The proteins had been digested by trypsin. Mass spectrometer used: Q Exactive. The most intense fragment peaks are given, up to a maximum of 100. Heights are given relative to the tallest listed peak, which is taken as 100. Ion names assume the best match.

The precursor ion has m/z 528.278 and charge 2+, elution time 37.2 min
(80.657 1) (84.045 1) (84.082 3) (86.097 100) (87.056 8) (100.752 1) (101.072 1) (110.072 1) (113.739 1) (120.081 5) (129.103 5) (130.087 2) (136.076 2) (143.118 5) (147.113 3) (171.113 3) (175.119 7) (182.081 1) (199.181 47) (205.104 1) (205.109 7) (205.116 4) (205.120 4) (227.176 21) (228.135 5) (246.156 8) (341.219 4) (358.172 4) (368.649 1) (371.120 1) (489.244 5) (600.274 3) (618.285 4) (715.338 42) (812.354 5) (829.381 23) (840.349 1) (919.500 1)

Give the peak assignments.
- 175.119: y1
- 246.156: y2
- 489.244: y4
- 618.285: y5
- 715.338: y6
- 358.172: y6²⁺
- 829.381: y7
- 227.176: b2
- 341.219: b3
- 600.274: y5-H2O
- 812.354: y7-NH3
- 199.181: a2
- 228.135: LN internal
- 84.045: Imm-E-H2O
- 86.097: Imm-L/I
- 87.056: Imm-N

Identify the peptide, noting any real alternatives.
ILNPENEAR (0.99)

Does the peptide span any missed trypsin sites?
There are none.

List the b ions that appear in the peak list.
b2 and b3.

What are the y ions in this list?
y1, y2, y4, y5, y6 and y7.